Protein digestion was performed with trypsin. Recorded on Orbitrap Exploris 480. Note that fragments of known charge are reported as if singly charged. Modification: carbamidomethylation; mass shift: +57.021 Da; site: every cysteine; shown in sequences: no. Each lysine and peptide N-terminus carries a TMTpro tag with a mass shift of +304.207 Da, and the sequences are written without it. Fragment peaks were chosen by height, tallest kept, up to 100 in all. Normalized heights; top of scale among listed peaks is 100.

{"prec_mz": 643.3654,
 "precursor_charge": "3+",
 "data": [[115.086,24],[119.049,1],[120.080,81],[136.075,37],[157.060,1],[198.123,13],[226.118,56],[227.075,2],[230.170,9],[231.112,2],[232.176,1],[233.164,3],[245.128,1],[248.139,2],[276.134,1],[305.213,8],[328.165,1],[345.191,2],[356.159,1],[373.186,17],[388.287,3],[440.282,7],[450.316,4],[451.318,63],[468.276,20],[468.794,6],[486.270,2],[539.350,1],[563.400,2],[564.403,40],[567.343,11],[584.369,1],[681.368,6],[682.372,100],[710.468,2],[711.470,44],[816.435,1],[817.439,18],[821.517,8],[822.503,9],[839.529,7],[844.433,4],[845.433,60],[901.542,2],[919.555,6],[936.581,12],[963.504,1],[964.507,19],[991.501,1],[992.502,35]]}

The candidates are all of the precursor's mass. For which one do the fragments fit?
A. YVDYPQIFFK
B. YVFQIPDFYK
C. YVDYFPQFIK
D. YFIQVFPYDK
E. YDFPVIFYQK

Selected: C, YVDYFPQFIK. The b and y ions that match come to 6 for A, 4 for B, 12 for C, 2 for D and 2 for E.

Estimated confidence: 99%
Marked peaks:
451.318  y1 +K
564.403  y2 +I
711.470  y3 +F
839.529  y4 +Q
936.581  y5 +P
468.794  y5(2+)
681.368  y8(2+) +DYF
468.276  b1 +Y
567.343  b2 +V
682.372  b3 +D
845.433  b4 +Y
992.502  b5 +F
821.517  y4-H2O
822.503  y4-NH3
919.555  y5-NH3
440.282  a1
539.350  a2
817.439  a4
964.507  a5
198.123  int. PQ-CO
226.118  int. PQ
245.128  int. FP
248.139  int. QF-CO
276.134  int. QF
373.186  int. FPQ
486.270  int. PQFI
120.080  Imm-F
136.075  Imm-Y
305.213  intact tag